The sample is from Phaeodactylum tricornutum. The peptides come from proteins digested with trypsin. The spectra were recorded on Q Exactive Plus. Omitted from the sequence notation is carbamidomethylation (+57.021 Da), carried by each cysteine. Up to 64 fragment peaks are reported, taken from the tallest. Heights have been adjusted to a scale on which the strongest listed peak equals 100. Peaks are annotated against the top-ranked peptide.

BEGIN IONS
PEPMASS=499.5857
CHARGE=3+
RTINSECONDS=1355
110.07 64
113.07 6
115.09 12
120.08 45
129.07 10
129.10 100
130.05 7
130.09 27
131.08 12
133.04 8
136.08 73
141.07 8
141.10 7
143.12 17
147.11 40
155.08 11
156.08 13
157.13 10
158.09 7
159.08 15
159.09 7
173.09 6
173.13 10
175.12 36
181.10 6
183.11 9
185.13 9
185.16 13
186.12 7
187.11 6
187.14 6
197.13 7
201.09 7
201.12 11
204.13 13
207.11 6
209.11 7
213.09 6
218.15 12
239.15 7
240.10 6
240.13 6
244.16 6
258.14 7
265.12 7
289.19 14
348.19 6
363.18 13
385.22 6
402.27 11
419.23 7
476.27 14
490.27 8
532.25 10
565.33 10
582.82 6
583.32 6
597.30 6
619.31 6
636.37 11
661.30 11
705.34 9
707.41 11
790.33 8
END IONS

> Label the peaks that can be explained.
y1 +K 147.11, y2 +A 218.15, y3 +A 289.19, y4 +L 402.27, y5 +Y 565.33, y6 +A 636.37, y7 +A 707.41, b3 +VRE 385.22, b4 +M[Oxidation] 532.25, b5 +E 661.30, b6 +E 790.33, y1-18 129.10, y1-17 130.09, y2-17 201.12, b2-17 239.15, b2-17(2+) 120.08, b5-64 597.30, int(AYL) 348.19, int(AAYL) 419.23, Imm-Y 136.08

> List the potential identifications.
{"VREM[Oxidation]EEAAYLAAK": "secure"}